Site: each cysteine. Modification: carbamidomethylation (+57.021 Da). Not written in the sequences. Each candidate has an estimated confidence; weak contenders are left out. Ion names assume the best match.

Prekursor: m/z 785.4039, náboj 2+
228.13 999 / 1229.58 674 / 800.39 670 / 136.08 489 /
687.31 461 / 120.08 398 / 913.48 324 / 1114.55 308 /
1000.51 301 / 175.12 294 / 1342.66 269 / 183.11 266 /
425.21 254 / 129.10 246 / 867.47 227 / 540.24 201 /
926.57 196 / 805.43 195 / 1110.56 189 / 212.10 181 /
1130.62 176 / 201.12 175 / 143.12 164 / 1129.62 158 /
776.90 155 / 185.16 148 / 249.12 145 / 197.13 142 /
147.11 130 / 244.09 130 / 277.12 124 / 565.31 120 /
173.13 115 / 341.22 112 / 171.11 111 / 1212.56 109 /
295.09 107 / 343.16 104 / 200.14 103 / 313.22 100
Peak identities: {"120.08": "imm F", "136.08": "imm Y", "143.12": "int AV-CO", "171.11": "int AV", "173.13": "int SI-CO", "175.12": "y1", "183.11": "int SI-H2O", "200.14": "a3", "201.12": "int SI", "228.13": "b3", "313.22": "a4", "341.22": "b4", "343.16": "int IDN", "425.21": "y3", "540.24": "y4", "687.31": "y5", "800.39": "y6", "913.48": "y7", "1000.51": "y8", "1114.55": "y9", "1212.56": "y10-NH3", "1229.58": "y10", "1342.66": "y11"}
Peptide matches:
  GAVIDNSIIFDYSR - 90%
Modified residues: none
Formula: C70H108N18O23
Monoisotopic mass: 1568.7835 Da
Mass error: +6.2 ppm
Backbone bonds with an ion: 10 of 13
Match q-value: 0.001
Residues the ladder does not order: G1-V3, Y12-S13

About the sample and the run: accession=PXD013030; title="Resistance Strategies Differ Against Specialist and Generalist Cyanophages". The sample: organism: Synechococcus; treatment: cyanophage infection. Enzyme: trypsin. The spectra come from Q Exactive, and fragmentation was by HCD.